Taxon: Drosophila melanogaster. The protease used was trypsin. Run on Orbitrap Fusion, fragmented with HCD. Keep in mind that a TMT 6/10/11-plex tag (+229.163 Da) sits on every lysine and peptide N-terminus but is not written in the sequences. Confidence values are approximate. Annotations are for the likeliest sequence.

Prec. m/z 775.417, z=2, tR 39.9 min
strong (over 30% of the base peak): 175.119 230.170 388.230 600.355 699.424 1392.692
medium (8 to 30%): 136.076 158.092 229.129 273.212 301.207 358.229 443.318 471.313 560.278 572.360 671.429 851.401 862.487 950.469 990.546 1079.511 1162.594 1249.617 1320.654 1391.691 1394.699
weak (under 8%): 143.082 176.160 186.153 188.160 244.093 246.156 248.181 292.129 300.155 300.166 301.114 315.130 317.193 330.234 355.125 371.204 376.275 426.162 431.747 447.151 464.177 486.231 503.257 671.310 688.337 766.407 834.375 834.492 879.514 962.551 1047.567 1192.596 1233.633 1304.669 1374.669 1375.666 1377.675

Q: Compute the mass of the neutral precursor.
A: That works out to 1548.819 Da: (m/z − 1.00728) × 2.

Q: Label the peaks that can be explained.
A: 175.119 y1 | 246.156 y2 | 317.193 y3 | 388.230 y4 | 503.257 y5 | 560.278 y6 | 688.337 y7 | 851.401 y8 | 950.469 y9 | 1079.511 y10 | 1192.596 y11 | 1249.617 y12 | 301.207 b1 | 358.229 b2 | 471.313 b3 | 600.355 b4 | 699.424 b5 | 862.487 b6 | 990.546 b7 | 1047.567 b8 | 1162.594 b9 | 1233.633 b10 | 1304.669 b11 | 158.092 y1-NH3 | 229.129 y2-NH3 | 300.166 y3-NH3 | 371.204 y4-NH3 | 486.231 y5-NH3 | 671.310 y7-NH3 | 834.375 y8-NH3 | 273.212 a1 | 330.234 a2 | 443.318 a3 | 572.360 a4 | 671.429 a5 | 834.492 a6 | 962.551 a7 | 766.407 parent-H2O++ | 143.082 int. AA | 244.093 int. GDA | 292.129 int. YQ | 300.155 int. GLE | 301.114 int. QGD | 315.130 int. GDAA | 464.177 int. YQGD | 136.076 Imm-Y | 230.170 tag ion

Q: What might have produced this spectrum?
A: AGLEVYQGDAAAR
Certainty: 0.90

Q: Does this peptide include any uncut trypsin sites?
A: Zero missed sites.